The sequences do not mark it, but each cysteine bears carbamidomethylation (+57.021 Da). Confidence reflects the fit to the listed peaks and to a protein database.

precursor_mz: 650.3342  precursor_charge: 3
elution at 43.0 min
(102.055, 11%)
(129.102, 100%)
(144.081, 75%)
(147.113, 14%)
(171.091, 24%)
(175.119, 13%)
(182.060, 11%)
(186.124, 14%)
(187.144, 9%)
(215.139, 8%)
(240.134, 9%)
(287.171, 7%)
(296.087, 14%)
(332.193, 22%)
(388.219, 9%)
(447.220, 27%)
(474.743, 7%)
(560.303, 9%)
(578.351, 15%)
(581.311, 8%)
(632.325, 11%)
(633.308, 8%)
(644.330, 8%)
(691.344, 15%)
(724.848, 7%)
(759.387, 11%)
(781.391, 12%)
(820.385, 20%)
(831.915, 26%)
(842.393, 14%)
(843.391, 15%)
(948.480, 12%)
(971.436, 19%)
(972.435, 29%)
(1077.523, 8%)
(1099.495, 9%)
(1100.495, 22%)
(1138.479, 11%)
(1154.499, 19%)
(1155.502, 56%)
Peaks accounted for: y1-H2O (129.102); y4 (447.220); y14++ (831.915); y3 (332.193); y7 (820.385); y6 (691.344); y1 (147.113); y8 (948.480); y13++ (781.391); immonium E (102.055); b7 (759.387); y5 (560.303); b4 (388.219); prec-H2O+++ (644.330); y9 (1077.523); y12++ (724.848); b3 (287.171); y8++ (474.743)
ID: TGKTIEELEKEMLN[Deamidated]GQK, probability 98%
Monoisotopic mass: 1947.9823 Da | Bonds covered: 12 of 16 | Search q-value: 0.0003 | Observed mass: 1947.981 Da | Order not shown by the fragments: T1-K3, G15-Q16

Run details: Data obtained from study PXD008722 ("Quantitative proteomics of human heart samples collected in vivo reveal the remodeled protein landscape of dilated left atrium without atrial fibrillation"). Origin (species): Homo sapiens. Digestion: trypsin. Mass spectrometer: Q Exactive. Fragmentation method: HCD.